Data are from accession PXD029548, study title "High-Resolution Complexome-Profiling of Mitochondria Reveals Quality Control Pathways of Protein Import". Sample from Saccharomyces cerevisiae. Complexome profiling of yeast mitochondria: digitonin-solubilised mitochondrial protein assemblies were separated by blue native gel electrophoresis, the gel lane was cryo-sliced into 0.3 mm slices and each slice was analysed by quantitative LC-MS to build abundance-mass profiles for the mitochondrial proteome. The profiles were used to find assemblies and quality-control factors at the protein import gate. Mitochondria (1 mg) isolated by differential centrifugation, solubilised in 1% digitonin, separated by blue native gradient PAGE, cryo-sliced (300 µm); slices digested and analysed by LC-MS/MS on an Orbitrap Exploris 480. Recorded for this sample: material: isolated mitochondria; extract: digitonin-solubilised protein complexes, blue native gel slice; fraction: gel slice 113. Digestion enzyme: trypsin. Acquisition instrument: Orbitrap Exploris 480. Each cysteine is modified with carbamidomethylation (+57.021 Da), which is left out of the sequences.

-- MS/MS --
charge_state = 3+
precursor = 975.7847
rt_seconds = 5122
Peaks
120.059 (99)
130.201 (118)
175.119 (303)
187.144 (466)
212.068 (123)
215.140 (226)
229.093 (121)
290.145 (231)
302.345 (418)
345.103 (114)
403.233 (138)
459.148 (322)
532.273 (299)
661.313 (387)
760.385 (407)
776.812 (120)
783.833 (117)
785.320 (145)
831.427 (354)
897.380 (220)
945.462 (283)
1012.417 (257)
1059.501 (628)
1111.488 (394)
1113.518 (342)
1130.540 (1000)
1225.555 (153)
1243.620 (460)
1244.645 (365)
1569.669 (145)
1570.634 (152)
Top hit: TLTDEHEADVNNDDIIANNAVEEIDR (confidence 99%)
PTMs: none; Elemental formula: C119H189N35O51; Theoretical neutral mass: 2924.3272 Da; Mass error: +1.7 ppm; Intensity explained: 83%; Organism: Saccharomyces cerevisiae; Observed mass: 2924.332 Da; Residues whose order the peaks leave open: T1-L2, T3-A8, N12-D14
Interpreted peaks:
175.119	y1
187.144	a2
215.140	b2
229.093	int. NN
290.145	y2
345.103	int. NDD
403.233	y3
459.148	int. NNDD
532.273	y4
661.313	y5
760.385	y6
776.812	b14-NH3++
785.320	b14++
831.427	y7
897.380	b8
945.462	y8
1012.417	b9
1059.501	y9
1111.488	b10
1113.518	y10-NH3
1130.540	y10
1225.555	b11
1243.620	y11